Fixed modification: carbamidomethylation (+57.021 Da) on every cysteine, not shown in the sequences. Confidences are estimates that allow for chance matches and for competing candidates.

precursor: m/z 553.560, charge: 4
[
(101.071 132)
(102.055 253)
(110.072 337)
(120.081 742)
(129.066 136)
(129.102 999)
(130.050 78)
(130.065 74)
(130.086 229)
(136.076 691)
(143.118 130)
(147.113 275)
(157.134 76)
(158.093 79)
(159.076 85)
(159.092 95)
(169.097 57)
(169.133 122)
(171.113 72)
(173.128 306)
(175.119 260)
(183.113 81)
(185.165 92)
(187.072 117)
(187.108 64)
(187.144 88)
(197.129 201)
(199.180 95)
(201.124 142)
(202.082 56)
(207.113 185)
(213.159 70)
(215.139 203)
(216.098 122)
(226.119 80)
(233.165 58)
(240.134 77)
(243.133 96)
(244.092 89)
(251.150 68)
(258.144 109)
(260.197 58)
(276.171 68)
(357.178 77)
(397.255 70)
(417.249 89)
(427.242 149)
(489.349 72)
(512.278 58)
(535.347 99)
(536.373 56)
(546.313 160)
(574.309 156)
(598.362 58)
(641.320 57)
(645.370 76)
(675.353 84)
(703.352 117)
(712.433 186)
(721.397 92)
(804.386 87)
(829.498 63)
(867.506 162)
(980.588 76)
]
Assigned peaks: 102.06 is imm E; 110.07 is imm H; 120.08 is imm F; 129.10 is y1-18; 130.09 is y1-17; 147.11 is y1; 260.20 is y2; 397.26 is y3; 427.24 is b4; 512.28 is y4; 546.31 is a5; 574.31 is b5; 675.35 is a6; 703.35 is b6; 867.51 is y8; 980.59 is y9
Possible sequences:
1. GRVNFETNTVLLGGLKDHLK: 0.99
Modified residues: none | Share of listed intensity explained: 41% | Precursor neutral mass: 2210.211 Da

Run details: Species sampled: Homo sapiens. The sample: strain: HUVEC (primary human umbilical vein endothelial cells); material: endothelial cells; treatment: interleukin 1-beta; extract: cytoplasmic fraction; method: Q Exactive, data-dependent acquisition, label-free. Digestion: trypsin. Fragment ions were generated by HCD.